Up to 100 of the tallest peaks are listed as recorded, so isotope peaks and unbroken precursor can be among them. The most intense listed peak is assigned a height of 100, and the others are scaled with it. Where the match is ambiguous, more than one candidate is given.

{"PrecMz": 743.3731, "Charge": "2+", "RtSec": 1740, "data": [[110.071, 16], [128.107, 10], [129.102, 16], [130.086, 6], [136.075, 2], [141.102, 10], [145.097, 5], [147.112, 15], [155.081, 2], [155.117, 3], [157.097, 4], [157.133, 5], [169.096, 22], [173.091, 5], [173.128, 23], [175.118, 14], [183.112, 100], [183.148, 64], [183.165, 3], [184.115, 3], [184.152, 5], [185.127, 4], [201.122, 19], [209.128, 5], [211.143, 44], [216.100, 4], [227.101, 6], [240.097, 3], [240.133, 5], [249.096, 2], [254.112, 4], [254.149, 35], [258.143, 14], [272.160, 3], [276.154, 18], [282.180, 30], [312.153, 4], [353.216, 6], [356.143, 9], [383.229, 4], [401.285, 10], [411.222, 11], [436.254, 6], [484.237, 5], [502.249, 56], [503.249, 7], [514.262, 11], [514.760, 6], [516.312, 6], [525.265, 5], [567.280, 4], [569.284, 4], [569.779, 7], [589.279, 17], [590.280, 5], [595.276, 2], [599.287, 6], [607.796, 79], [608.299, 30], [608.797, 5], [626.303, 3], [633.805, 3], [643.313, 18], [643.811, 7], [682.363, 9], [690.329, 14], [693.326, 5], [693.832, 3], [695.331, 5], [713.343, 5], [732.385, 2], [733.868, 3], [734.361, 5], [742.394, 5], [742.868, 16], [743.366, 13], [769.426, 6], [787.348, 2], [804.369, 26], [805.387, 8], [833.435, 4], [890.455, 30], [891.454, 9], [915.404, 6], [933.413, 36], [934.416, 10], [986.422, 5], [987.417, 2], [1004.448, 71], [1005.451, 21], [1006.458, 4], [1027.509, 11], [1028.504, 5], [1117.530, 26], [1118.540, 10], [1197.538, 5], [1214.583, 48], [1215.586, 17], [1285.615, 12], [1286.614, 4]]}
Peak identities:
147.112,y1
276.154,y2
502.249,y4
589.279,y5
690.329,y6
804.369,y7
933.413,y8
1004.448,y9
1117.530,y10
1214.583,y11
607.796,y11++
1285.615,y12
643.313,y12++
201.122,b2
272.160,b3
129.102,y1-H2O
130.086,y1-NH3
258.143,y2-H2O
484.237,y4-H2O
787.348,y7-NH3
915.404,y8-H2O
599.287,y11-NH3++
183.112,b2-H2O
254.149,b3-H2O
173.128,a2
734.361,prec-H2O++
141.102,internal-AP-CO
145.097,internal-TA-CO
155.081,internal-TA-H2O
157.133,internal-LA-CO
169.096,internal-AP
173.091,internal-TA
183.148,internal-PL-CO
185.127,internal-LA
211.143,internal-PL
227.101,internal-PE
282.180,internal-APL
353.216,internal-APLA
356.143,internal-PEE
383.229,internal-TAPL
411.222,internal-PLAE
525.265,internal-PLAEN
184.115,b2-H2O M+1
184.152,internal-PL-CO M+1
503.249,y4 M+1
590.280,y5 M+1
608.299,y11++ M+1
608.797,y11++ M+2
643.811,y12++ M+1
934.416,y8 M+1
1005.451,y9 M+1
1006.458,y9 M+2
1118.540,y10 M+1
1215.586,y11 M+1
1286.614,y12 M+1
Top hit: VTAPLAENTSPEEK - almost certain, 99%
Modifications: none; Precursor mass error: -2.8 ppm; Cleavages seen: 11 of 13; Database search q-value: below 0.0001; Source protein: GMP synthase (glutamine-hydrolyzing) (PANT1444_LOCUS6923, A0A7S0HDV0); Protein positions: 304-317; Taxon: Phaeocystis antarctica; Residues the ladder does not order: V1-T2, P11-E12

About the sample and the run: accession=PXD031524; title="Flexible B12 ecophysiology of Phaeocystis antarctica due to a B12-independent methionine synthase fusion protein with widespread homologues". Taxon: Phaeocystis antarctica. The study examines how the Antarctic haptophyte Phaeocystis antarctica responds to a matrix of iron and vitamin B12 conditions, testing whether it requires B12. Cultures were analysed by label-free shotgun proteomics with proteogenomics, which detected a B12-independent methionine synthase fusion protein (MetE-fusion). Digestion was done with trypsin. Acquisition instrument: Q Exactive.